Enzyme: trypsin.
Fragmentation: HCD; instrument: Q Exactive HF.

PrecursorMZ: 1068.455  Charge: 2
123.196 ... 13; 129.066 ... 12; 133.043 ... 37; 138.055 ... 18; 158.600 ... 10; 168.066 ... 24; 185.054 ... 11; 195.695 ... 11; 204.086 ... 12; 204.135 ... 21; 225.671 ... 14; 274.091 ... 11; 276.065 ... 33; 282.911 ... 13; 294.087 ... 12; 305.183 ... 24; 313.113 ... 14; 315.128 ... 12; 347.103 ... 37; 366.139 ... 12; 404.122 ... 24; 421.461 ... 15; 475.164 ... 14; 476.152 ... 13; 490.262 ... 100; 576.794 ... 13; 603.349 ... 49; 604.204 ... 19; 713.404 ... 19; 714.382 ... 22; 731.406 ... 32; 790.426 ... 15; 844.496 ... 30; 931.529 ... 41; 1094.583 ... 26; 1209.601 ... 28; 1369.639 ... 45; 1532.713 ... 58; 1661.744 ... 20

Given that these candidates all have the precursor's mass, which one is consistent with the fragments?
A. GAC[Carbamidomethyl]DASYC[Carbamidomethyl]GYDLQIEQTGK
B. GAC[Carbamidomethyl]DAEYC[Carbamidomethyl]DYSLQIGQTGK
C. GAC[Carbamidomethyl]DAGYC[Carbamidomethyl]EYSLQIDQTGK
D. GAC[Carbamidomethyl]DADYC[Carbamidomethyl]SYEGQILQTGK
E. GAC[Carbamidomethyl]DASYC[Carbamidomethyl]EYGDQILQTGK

B.

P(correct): 0.99
Assignments:
204.135: y2
305.183: y3
490.262: y5
603.349: y6
731.406: y7
844.496: y8
931.529: y9
1094.583: y10
1209.601: y11
1369.639: y12
1532.713: y13
1661.744: y14
129.066: b2
404.122: b4
475.164: b5
604.204: b6
713.404: y7-H2O
714.382: y7-NH3
276.065: int(C[Carbamidomethyl]D)
347.103: int(AC[Carbamidomethyl]D)
133.043: immonium C(cam)